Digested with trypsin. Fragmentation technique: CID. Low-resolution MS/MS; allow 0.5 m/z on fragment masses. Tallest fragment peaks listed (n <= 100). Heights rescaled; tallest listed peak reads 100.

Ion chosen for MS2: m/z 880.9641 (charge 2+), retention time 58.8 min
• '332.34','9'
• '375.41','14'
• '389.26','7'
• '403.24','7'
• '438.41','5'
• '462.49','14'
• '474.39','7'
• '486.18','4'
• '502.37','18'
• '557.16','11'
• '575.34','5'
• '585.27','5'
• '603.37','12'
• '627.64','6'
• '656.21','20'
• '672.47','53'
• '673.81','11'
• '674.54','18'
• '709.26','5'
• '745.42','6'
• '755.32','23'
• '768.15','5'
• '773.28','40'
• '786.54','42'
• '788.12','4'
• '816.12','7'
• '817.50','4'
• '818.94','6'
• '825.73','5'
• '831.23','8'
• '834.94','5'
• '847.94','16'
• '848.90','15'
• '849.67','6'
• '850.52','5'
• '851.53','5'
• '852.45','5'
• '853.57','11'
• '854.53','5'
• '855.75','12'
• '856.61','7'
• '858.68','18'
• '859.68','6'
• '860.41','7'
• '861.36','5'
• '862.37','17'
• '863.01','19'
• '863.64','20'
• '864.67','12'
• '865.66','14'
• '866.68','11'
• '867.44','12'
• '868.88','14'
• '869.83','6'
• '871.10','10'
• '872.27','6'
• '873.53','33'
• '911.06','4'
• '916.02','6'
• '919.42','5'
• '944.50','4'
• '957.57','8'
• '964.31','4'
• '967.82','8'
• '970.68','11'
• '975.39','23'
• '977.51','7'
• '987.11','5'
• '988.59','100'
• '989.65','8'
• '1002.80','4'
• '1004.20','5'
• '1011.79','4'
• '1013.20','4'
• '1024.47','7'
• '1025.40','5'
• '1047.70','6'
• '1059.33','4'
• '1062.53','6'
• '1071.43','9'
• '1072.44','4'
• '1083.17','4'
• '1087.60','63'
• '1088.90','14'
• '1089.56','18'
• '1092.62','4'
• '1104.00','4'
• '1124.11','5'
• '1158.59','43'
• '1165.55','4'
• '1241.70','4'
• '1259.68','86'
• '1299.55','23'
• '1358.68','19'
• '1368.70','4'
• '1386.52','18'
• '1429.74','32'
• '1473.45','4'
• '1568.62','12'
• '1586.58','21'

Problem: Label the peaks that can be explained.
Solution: {"y4+": 462.49, "y6+ +PL": 672.47, "y7+ +N": 786.54, "y8+ +S": 873.53, "y9+ +D": 988.59, "y10+ +V": 1087.60, "y11+ +A": 1158.59, "y12+ +T": 1259.68, "y13+ +V": 1358.68, "y14+ +A": 1429.74, "b3+ +M(ox)AI": 332.34, "b4+ +A": 403.24, "b5+ +V": 502.37, "b6+ +T": 603.37, "b7+ +A": 674.54, "b8+ +V": 773.28, "b10+ +DS": 975.39, "b11+ +N": 1089.56, "b13+ +PL": 1299.55, "b14+ +S": 1386.52, "y12-H2O+": 1241.70, "b6-H2O+": 585.27, "b7-H2O+": 656.21, "b8-H2O+": 755.32, "b10-H2O+": 957.57, "b11-H2O+": 1071.43, "b14-H2O+": 1368.70, "a5+": 474.39, "a8+": 745.42, "y3+ or a4+": 375.41, "y9+ M+1": 989.65}

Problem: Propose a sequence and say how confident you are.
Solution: M(ox)AIAVTAVDSNPLSSIR - confident

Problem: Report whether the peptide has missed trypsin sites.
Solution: None present.

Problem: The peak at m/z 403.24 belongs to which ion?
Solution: Identity of m/z 403.24: b4+ - the first 4 residues (MAIA), charge 1+.